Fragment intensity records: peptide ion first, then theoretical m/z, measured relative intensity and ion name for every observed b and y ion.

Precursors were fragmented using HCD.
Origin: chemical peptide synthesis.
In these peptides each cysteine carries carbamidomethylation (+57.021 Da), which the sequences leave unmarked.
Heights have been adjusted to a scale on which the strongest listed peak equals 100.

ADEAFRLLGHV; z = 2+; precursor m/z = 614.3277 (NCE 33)
118.0863 3 y1+
187.0713 23 b2+
255.1452 35 y2+
312.1666 34 y3+
316.1139 19 b3+
387.1510 4 b4+
421.2558 3 y7++
425.2507 7 y4+
456.7743 9 y8++
521.2957 38 y9++
538.3348 4 y5+
555.7881 37 b10++
578.8091 14 y10++
690.3206 14 b6+
694.4359 9 y6+
803.4046 11 b7+
841.5043 18 y7+
912.5414 17 y8+
916.4887 33 b8+
973.5101 100 b9+
1041.5840 9 y9+
1110.5691 7 b10+
1156.6110 3 y10+

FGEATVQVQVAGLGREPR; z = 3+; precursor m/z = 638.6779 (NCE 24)
205.0972 36 b2+
272.1717 17 y2+
334.1397 34 b3+
392.7249 2 y7++
405.1768 24 b4+
428.2434 3 y8++
477.7776 3 y9++
506.2245 7 b5+
541.8069 13 y10++
591.3411 24 y11++
605.2930 5 b6+
655.3704 86 y12++
704.9046 69 y13++
733.3515 2 b7+
755.4285 100 y14++
790.9470 81 y15++
821.9310 3 b16++
832.4199 1 b8+
855.4796 33 y8+
883.9790 45 y17++

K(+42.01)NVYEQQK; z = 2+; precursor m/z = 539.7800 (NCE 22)
147.1128 15 y1+
275.1714 13 y2+
285.1557 72 b2+
384.2242 64 b3+
403.2299 13 y3+
532.2725 32 y4+
547.2875 12 b4+
676.3301 11 b5+
695.3359 100 y5+
794.4043 76 y6+
804.3887 8 b6+
908.4472 27 y7+
932.4472 9 b7+

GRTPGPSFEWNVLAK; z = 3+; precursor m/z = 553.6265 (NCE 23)
147.1128 9 y1+
214.1299 1 b2+
218.1499 18 y2+
283.6559 16 b6++
315.1775 6 b3+
327.1719 32 b7++
331.2340 16 y3+
365.7159 12 y6++
400.7061 35 b8++
430.2372 5 y7++
430.3024 8 y4+
465.2274 55 b9++
469.2518 37 b5+
503.7715 21 y8++
544.3453 28 y5+
547.2875 2 y9++
558.2671 12 b10++
595.8138 10 y10++
615.2885 7 b11++
624.3246 2 y11++
653.3365 43 b7+
664.8228 13 b12++
672.8510 3 y12++
721.3647 10 b13++
730.4246 100 y6+
756.8834 6 b14++
800.4050 22 b8+
801.4254 7 y14++
859.4672 54 y7+
929.4476 15 b9+
1006.5356 22 y8+
1093.5676 12 y9+

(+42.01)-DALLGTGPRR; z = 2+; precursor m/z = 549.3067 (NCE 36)
175.1190 15 y1+
229.0819 16 b2+
293.6746 1 y5++
322.1854 4 y6++
342.1660 24 b3+
378.7274 9 y7++
435.2694 6 y8++
455.2500 4 b4+
470.7880 100 y9++
485.2943 3 y4+
512.2715 1 b5+
586.3420 2 y5+
643.3634 12 y6+
756.4475 7 y7+
923.4945 4 b9+

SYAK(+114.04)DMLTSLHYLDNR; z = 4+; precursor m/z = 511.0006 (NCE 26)
175.1190 1 y1+
251.1026 17 b2+
282.6425 2 b4++
289.1619 22 y2+
322.1397 4 b3+
340.1559 2 b5++
373.5245 3 y9+++
404.1888 3 y3+
405.6762 2 b6++
409.2012 13 y6++
411.2192 3 y10+++
462.2182 2 b7++
465.7432 7 y7++
509.2592 21 y8++
517.2729 6 y4+
559.7831 100 y9++
564.2776 3 b4+
573.9543 10 y13+++
597.6333 67 y14+++
616.3251 43 y10++
651.9877 5 y15+++
679.3046 5 b5+
680.3362 15 y5+
681.3295 5 b11++
681.8453 10 y11++
739.3588 19 y12++
810.3451 13 b6+
817.3951 8 y6+
923.4291 2 b7+
930.4792 1 y7+
1017.5112 2 y8+

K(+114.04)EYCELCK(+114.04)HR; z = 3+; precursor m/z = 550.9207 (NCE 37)
156.5926 5 y2++
175.1190 38 y1+
277.6615 3 y3++
312.1779 45 y2+
357.6768 14 y4++
372.1878 6 b2+
414.2189 10 y5++
478.7402 4 y6++
535.2511 9 b3+
554.3157 50 y3+
558.7555 39 y7++
640.2872 52 y8++
695.2817 8 b4+
704.8085 25 y9++
714.3464 100 y4+
824.3243 7 b5+
827.4305 43 y5+
956.4731 36 y6+
1116.5037 22 y7+
1279.5670 8 y8+

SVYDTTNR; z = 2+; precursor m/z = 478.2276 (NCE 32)
175.1190 9 y1+
187.1077 16 b2+
289.1619 2 y2+
390.2096 6 y3+
491.2572 45 y4+
606.2842 38 y5+
769.3475 100 y6+

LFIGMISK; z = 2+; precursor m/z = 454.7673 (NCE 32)
147.1128 8 y1+
234.1448 52 y2+
261.1598 47 b2+
324.6911 1 y6++
347.2289 25 y3+
478.2694 9 y4+
535.2908 62 y5+
562.3058 2 b5+
648.3749 100 y6+
795.4433 30 y7+

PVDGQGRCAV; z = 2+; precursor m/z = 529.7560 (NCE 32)
118.0863 1 y1+
197.1284 21 b2+
312.1554 12 b3+
349.1540 2 y3+
369.1768 2 b4+
435.6980 3 b8++
471.2165 2 b9++
481.2296 2 y9++
497.2354 2 b5+
505.2551 1 y4+
562.2766 12 y5+
690.3351 4 y6+
747.3566 48 y7+
862.3836 100 y8+
961.4520 37 y9+

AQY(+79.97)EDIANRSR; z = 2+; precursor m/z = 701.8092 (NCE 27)
175.1190 22 y1+
200.1030 33 b2+
262.1510 20 y2+
302.1697 4 y5++
358.7117 58 y6++
416.2252 37 y7++
418.2521 12 y3+
443.1326 27 b3+
480.7465 46 y8++
532.2950 26 y4+
572.1752 26 b4+
602.2614 57 y9++
603.3322 70 y5+
666.2906 20 y10++
687.2021 99 b5+
716.4162 100 y6+
800.2863 25 b6+
831.4431 24 y7+
871.3234 8 b7+
960.4857 8 y8+
985.3663 3 b8+
1141.4674 15 b9+
1203.5154 35 y9+
1228.4994 9 b10+

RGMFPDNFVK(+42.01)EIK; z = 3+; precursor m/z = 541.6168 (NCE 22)
147.1128 14 y1+
260.1969 7 y2+
280.1761 3 y4++
329.7103 14 y5++
345.1703 8 b3+
352.6629 5 b6++
389.2395 9 y3+
403.2445 14 y6++
409.6843 12 b7++
460.2660 8 y7++
483.2185 27 b8++
492.2387 82 b4+
532.7527 3 b9++
559.3450 100 y4+
566.3058 14 y9++
617.8055 3 b10++
658.4134 83 y5+
682.3268 6 b11++
704.3185 29 b6+
805.4818 24 y6+
818.3614 54 b7+
919.5247 12 y7+
965.4298 21 b8+
1034.5516 5 y8+
1064.4982 5 b9+
1131.6045 1 y9+